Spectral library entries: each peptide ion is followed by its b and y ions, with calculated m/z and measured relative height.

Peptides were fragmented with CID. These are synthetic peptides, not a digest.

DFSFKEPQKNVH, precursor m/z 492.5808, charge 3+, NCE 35
(156.077,3) <y1>
(263.103,7) <b2>
(350.135,3) <b3>
(361.701,21) <y6++>
(369.188,2) <y3>
(497.203,1) <b4>
(554.277,1) <b9++>
(563.804,18) <y9++>
(607.320,100) <y10++>
(625.298,2) <b5>
(660.833,4) <b11++>
(680.854,1) <y11++>
(722.394,3) <y6>
(754.341,5) <b6>

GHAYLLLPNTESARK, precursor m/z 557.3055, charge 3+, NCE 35
(195.088,20) <b2>
(266.125,12) <b3>
(346.190,4) <y6++>
(374.251,2) <y3>
(384.724,4) <b7++>
(429.188,6) <b4>
(451.738,100) <y8++>
(461.283,16) <y4>
(508.280,16) <y9++>
(540.795,8) <b10++>
(542.272,14) <b5>
(564.822,8) <y10++>
(590.326,10) <y5>
(621.364,18) <y11++>
(655.356,41) <b6>
(691.373,14) <y6>
(702.896,39) <y12++>
(738.414,86) <y13++>
(762.402,4) <b14++>
(768.440,61) <b7>
(805.416,8) <y7>
(902.469,41) <y8>
(1015.553,4) <y9>

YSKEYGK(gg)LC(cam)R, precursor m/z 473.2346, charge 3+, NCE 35
(175.119,5) <y1>
(224.620,2) <y3++>
(251.103,9) <b2>
(335.150,20) <y2>
(336.155,4) <b5++>
(345.689,13) <y4++>
(364.666,2) <b6++>
(374.200,16) <y5++>
(379.198,4) <b3>
(448.234,54) <y3>
(455.732,32) <y6++>
(485.735,12) <b7++>
(508.240,11) <b4>
(520.253,5) <y7++>
(542.277,10) <b8++>
(584.301,71) <y8++>
(622.292,4) <b9++>
(627.817,100) <y9++>
(671.304,7) <b5>
(690.372,2) <y4>
(728.325,4) <b6>
(747.393,3) <y5>
(910.456,2) <y6>
(970.463,1) <b7>
(1039.499,2) <y7>

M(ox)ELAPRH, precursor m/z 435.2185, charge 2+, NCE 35
(156.077,14) <y1>
(240.638,4) <y4++>
(277.085,41) <b2>
(297.180,9) <y5++>
(312.178,9) <y2>
(357.684,26) <b6++>
(361.701,17) <y6++>
(390.169,78) <b3>
(409.231,100) <y3>
(461.206,31) <b4>
(480.268,79) <y4>
(558.259,6) <b5>
(593.352,85) <y5>
(714.360,19) <b6>
(722.394,2) <y6>

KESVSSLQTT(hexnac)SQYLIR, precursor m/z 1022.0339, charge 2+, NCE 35
(401.287,22) <y3>
(444.245,31) <b4>
(531.277,19) <b5>
(564.350,27) <y4>
(618.309,17) <b6>
(632.817,4) <b10++>
(692.409,24) <y5>
(713.383,13) <y10++>
(731.393,58) <b7>
(740.362,5) <b12++>
(779.441,67) <y6>
(800.415,24) <y12++>
(859.452,100) <b8>
(893.465,21) <y14++>
(934.978,13) <b15++>
(957.986,38) <y15++>
(960.500,64) <b9>
(1083.568,28) <y7>
(1184.616,35) <y8>
(1264.627,5) <b10>
(1312.674,73) <y9>
(1351.659,24) <b11>
(1425.758,7) <y10>
(1512.790,18) <y11>
(1599.822,14) <y12>
(1785.923,6) <y14>
(1868.949,21) <b15>
(1914.965,8) <y15>

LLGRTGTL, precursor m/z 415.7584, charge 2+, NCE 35
(132.102,13) <y1>
(227.175,26) <b2>
(233.150,2) <y2>
(284.197,3) <b3>
(290.171,1) <y3>
(302.674,11) <y6++>
(350.211,24) <b7++>
(359.216,8) <y7++>
(391.219,3) <y4>
(440.298,4) <b4>
(541.346,2) <b5>
(598.367,2) <b6>
(604.341,100) <y6>
(699.415,24) <b7>
(717.425,9) <y7>

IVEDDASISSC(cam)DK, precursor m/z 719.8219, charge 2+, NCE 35
(213.160,11) <b2>
(262.140,3) <y2>
(342.202,10) <b3>
(355.163,2) <y6++>
(398.679,2) <y7++>
(422.170,8) <y3>
(457.229,7) <b4>
(491.711,1) <y9++>
(509.202,38) <y4>
(572.256,18) <b5>
(596.234,76) <y5>
(613.746,27) <y11++>
(643.293,26) <b6>
(663.280,9) <y12++>
(709.319,31) <y6>
(730.325,8) <b7>
(796.351,42) <y7>
(843.409,29) <b8>
(867.388,23) <y8>
(930.441,9) <b9>
(982.415,19) <y9>
(1017.474,4) <b10>
(1097.442,32) <y10>
(1177.504,2) <b11>
(1226.484,100) <y11>
(1292.531,5) <b12>
(1325.553,5) <y12>

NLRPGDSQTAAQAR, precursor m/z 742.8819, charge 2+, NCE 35
(374.215,2) <y3>
(384.235,11) <b3>
(445.252,4) <y4>
(485.241,1) <b9++>
(516.289,3) <y5>
(520.760,2) <b10++>
(538.310,2) <b5>
(551.268,5) <y11++>
(556.278,5) <b11++>
(617.337,4) <y6>
(629.318,9) <y12++>
(653.337,91) <b6>
(655.826,3) <b13++>
(685.860,7) <y13++>
(832.427,100) <y8>
(868.427,3) <b8>
(947.454,2) <y9>
(969.475,2) <b9>
(1004.476,2) <y10>
(1040.512,5) <b10>
(1101.528,40) <y11>
(1111.549,6) <b11>
(1239.608,3) <b12>
(1310.645,8) <b13>

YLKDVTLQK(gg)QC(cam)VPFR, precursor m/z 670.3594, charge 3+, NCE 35
(260.642,1) <b4++>
(277.155,5) <b2>
(322.187,2) <y2>
(403.703,3) <y6++>
(405.250,3) <b3>
(417.242,10) <b7++>
(419.240,100) <y3>
(481.271,4) <b8++>
(518.309,20) <y4>
(520.277,10) <b4>
(524.771,30) <y7++>
(588.801,18) <y8++>
(602.340,14) <b9++>
(619.345,19) <b5>
(645.343,8) <y9++>
(678.339,38) <y5>
(695.867,21) <y10++>
(720.393,12) <b6>
(745.401,11) <y11++>
(746.385,9) <b11++>
(795.919,24) <b12++>
(802.914,9) <y12++>
(806.398,36) <y6>
(833.477,20) <b7>
(844.445,4) <b13++>
(866.962,33) <y13++>
(917.980,11) <b14++>
(923.504,5) <y14++>
(961.535,19) <b8>
(1048.536,12) <y7>
(1176.594,2) <y8>
(1203.673,2) <b9>

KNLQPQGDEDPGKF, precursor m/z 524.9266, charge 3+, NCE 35
(166.086,7) <y1>
(224.631,7) <y4++>
(294.181,1) <y2>
(346.666,3) <y6++>
(351.203,2) <y3>
(355.203,13) <b6++>
(356.229,5) <b3>
(383.714,6) <b7++>
(404.180,3) <y7++>
(432.690,7) <y8++>
(441.227,6) <b8++>
(448.255,36) <y4>
(484.288,52) <b4>
(496.720,4) <y9++>
(505.749,14) <b9++>
(545.246,63) <y10++>
(563.282,47) <y5>
(581.341,1) <b5>
(609.275,7) <y11++>
(611.789,1) <b11++>
(640.299,2) <b12++>
(665.817,1) <y12++>
(692.325,8) <y6>
(704.347,100) <b13++>
(709.399,7) <b6>
(766.421,2) <b7>
(807.352,5) <y7>
(864.373,26) <y8>
(881.448,2) <b8>
(1125.517,5) <b10>